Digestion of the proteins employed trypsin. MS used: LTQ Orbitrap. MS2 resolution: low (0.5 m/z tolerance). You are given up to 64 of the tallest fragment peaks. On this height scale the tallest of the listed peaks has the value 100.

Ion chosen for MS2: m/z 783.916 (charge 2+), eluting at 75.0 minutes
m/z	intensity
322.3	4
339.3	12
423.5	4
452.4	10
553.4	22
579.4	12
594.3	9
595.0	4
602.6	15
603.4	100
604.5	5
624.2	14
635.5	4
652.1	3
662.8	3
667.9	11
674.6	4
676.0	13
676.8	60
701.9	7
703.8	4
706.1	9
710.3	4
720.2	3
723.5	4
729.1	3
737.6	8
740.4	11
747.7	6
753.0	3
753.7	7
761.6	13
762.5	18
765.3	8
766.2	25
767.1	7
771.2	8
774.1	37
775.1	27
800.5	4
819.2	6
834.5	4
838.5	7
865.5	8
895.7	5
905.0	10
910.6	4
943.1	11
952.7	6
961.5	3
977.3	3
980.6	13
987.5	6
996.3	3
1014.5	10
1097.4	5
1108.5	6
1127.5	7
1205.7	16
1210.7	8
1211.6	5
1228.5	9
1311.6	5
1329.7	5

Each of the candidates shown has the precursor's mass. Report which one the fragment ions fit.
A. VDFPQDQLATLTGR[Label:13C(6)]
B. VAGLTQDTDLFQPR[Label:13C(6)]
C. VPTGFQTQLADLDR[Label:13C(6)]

Chosen: A (VDFPQDQLATLTGR[Label:13C(6)]). b and y ion matches: 16 for A, 2 for B and 2 for C.

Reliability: secure
Peak annotations: y3 = 339.3 | y4 = 452.4 | y5 = 553.4 | y7 = 737.6 | y8 = 865.5 | y9 = 980.6 | y10 = 1108.5 | y11 = 1205.7 | y11^2 = 603.4 | y12^2 = 676.8 | b9 = 1014.5 | b12 = 1329.7 | y3-17 = 322.3 | y11-18^2 = 594.3 | y12-18^2 = 667.9 | b11-18 = 1210.7